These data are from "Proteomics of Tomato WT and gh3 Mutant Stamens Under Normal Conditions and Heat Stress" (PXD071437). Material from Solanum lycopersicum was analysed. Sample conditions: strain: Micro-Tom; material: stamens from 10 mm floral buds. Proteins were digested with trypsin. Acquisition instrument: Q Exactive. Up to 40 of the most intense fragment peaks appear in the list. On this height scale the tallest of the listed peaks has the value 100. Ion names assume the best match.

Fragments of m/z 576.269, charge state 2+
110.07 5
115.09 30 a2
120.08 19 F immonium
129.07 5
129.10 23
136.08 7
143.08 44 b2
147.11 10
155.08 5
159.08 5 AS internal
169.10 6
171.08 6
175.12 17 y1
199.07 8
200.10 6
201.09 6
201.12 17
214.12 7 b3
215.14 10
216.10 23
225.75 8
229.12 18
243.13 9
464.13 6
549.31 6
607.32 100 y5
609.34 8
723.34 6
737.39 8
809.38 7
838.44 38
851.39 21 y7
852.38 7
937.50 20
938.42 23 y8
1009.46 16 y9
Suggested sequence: AAASEDPFTSR
ID confidence: 99%
Alternatives: none found
Modifications: none
Chemical formula: C48H74N14O19
Theoretical neutral mass: 1150.5255 Da
Bonds covered: 5 of 10
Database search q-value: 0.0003
Taxon: Solanum lycopersicum
Observed mass: 1150.523 Da
Residues the ladder does not order: E5-D6, P7-S10